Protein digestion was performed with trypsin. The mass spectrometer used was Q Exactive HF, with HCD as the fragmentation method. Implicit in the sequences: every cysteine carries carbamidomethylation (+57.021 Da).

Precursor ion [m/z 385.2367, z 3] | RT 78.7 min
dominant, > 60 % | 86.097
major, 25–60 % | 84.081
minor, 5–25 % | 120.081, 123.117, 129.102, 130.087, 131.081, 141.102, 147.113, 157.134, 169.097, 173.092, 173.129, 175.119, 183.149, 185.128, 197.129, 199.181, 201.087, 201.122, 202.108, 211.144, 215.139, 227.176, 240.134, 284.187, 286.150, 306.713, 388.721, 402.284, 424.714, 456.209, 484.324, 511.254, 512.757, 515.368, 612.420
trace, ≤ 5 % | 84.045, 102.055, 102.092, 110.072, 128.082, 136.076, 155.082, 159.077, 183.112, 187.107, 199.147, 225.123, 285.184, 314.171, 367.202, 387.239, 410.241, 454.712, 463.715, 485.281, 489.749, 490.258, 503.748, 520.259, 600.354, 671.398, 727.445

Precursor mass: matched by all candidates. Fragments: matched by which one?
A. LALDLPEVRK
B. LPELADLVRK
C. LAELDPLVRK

Candidate C, LAELDPLVRK.

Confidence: very high
Assigned peaks: 147.113: y1; 402.284: y3; 515.368: y4; 612.420: y5; 306.713: y5²⁺; 727.445: y6; 185.128: b2; 314.171: b3; 129.102: y1-H2O; 130.087: y1-NH3; 157.134: a2; 84.045: imm(E-H2O); 84.081: imm(K-NH3); 86.097: imm(L/I); 102.055: imm(E)